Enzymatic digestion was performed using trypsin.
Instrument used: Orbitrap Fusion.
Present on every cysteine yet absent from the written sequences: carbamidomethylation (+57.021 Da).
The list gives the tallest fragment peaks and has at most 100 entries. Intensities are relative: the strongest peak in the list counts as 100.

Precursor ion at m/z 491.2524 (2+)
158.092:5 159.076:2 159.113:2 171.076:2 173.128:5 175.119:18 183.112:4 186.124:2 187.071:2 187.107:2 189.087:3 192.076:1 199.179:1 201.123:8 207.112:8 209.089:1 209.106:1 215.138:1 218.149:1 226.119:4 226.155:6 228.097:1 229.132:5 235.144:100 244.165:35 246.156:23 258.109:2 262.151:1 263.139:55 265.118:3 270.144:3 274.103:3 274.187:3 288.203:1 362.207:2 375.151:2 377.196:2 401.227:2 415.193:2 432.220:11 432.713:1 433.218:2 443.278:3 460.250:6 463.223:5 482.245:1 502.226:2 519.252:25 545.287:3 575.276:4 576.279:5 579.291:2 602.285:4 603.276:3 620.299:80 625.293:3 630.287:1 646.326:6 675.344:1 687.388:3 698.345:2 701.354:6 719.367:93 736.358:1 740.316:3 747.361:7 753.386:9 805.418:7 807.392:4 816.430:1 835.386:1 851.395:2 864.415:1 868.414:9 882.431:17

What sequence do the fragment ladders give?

The precursor at m/z 491.2524 with charge 2+ has a neutral mass of 980.490 Da.

We read the y series from the C-terminus, starting from water plus a proton (19.018):
y1 175.119: +156.101 = R
y2 246.156: +71.037 = A
y 432.220: +186.064 = a gap, perhaps W, or A + D, or E + G
y 519.252: +87.032 = S
y 620.299: +101.047 = T
y 719.367: +99.068 = V
y 882.431: +163.064 = Y
From the last y ion up to MH+: 99.07 = V

b series, N-terminal end first, starting from the mass of a proton (1.007):
b2 263.139: +262.132 = a gap, perhaps V + Y
b3 362.207: +99.068 = V
b 807.392: +445.185 = an unassigned stretch
Difference between MH+ less water and the last b ion: 156.09 = R

These steps get as far as VYVTS<gap 186.064>AR, leaving the gaps open.

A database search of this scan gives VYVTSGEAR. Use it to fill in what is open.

The gap of 186.064 is GE, calculated 186.064.
Whole peptide: calculated 980.493 Da, measured 980.490.

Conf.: 0.99
Ions assigned:
y1-NH3	158.09
GE-CO internal	159.08
TS-H2O internal	171.08
VT-CO internal	173.13
y1	175.12
VT-H2O internal	183.11
GE internal	187.07
TS internal	189.09
VT internal	201.12
y2-NH3	229.13
a2	235.14
y2	246.16
GEA internal	258.11
b2	263.14
SGE internal	274.10
b3	362.21
TSGE internal	375.15
y4-NH3	415.19
y4	432.22
y8-H2O 2+	432.71
parent-H2O 2+	482.25
y5-NH3	502.23
y5	519.25
y6-H2O	602.29
y6-NH3	603.28
y6	620.30
y7-H2O	701.35
y7	719.37
b8	807.39
y8-H2O	864.42
y8	882.43